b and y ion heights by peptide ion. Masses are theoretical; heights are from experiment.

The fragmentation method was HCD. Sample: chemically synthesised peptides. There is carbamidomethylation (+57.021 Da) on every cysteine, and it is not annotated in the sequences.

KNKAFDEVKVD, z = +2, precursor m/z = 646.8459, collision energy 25
(134.045,2) <y1>;(233.113,12) <y2>;(243.145,7) <b2>;(361.208,15) <y3>;(371.240,6) <b3>
(442.277,3) <b4>;(460.277,6) <y4>;(466.745,3) <b8(2+)>;(530.793,61) <b9(2+)>;(580.327,100) <b10(2+)>
(582.798,18) <y10(2+)>;(589.319,16) <y5>;(704.373,11) <b6>;(833.415,9) <b7>;(851.415,6) <y7>
(922.452,7) <y8>;(932.484,30) <b8>;(1050.547,5) <y9>;(1060.579,9) <b9>;(1164.589,6) <y10>

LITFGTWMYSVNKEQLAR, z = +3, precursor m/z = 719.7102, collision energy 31
(175.119,19) <y1>;(227.175,48) <b2>;(246.156,4) <y2>;(328.223,12) <b3>;(359.240,2) <y3>
(479.277,3) <y8(2+)>;(487.299,11) <y4>;(522.793,4) <y9(2+)>;(604.325,12) <y10(2+)>;(616.341,13) <y5>
(669.845,18) <y11(2+)>;(744.436,7) <y6>;(762.885,25) <y12(2+)>;(813.409,15) <y13(2+)>;(841.920,65) <y14(2+)>
(858.479,24) <y7>;(915.454,38) <y15(2+)>;(965.978,100) <y16(2+)>;(1022.520,11) <y17(2+)>;(1044.580,34) <y9>
(1207.643,35) <y10>;(1338.683,21) <y11>;(1524.763,6) <y12>;(1682.832,2) <y14>

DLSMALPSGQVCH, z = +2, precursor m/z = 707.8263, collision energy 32
(156.077,100) <y1>;(229.118,12) <b2>;(316.107,14) <y2>;(316.150,14) <b3>;(392.674,5) <y7(2+)>
(415.176,7) <y3>;(447.191,4) <b4>;(518.228,17) <b5>;(600.256,4) <y5>;(631.312,4) <b6>
(687.288,3) <y6>;(784.341,71) <y7>;(897.425,11) <y8>;(968.462,9) <y9>

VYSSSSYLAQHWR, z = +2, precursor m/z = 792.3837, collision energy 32
(175.119,15) <y1>;(263.139,38) <b2>;(350.171,12) <b3>;(361.198,25) <y2>;(405.722,3) <y6(2+)>
(487.254,2) <y7(2+)>;(498.257,27) <y3>;(530.770,6) <y8(2+)>;(574.286,11) <y9(2+)>;(611.267,2) <b6>
(617.802,13) <y10(2+)>;(626.316,27) <y4>;(661.318,28) <y11(2+)>;(697.353,58) <y5>;(742.849,19) <y12(2+)>
(810.437,47) <y6>;(887.415,1) <b8>;(973.500,38) <y7>;(1060.532,44) <y8>;(1147.564,36) <y9>
(1223.569,2) <b11>;(1234.596,36) <y10>;(1321.628,100) <y11>;(1409.648,1) <b12>;(1484.692,7) <y12>

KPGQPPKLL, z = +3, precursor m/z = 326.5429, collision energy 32
(132.102,15) <y1>;(226.155,100) <b2>;(245.186,7) <y2>;(283.176,29) <b3>;(284.197,2) <y5(2+)>
(373.281,15) <y3>;(411.235,15) <b4>;(470.334,33) <y4>;(508.288,4) <b5>;(567.386,21) <y5>
(605.341,3) <b6>;(733.436,5) <b7>

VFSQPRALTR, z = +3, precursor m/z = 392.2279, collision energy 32
(175.119,26) <y1>;(247.144,3) <b2>;(276.167,2) <y2>;(357.224,12) <y6(2+)>;(389.251,2) <y3>
(421.254,5) <y7(2+)>;(460.288,5) <y4>;(464.770,91) <y8(2+)>;(538.304,100) <y9(2+)>;(713.442,2) <y6>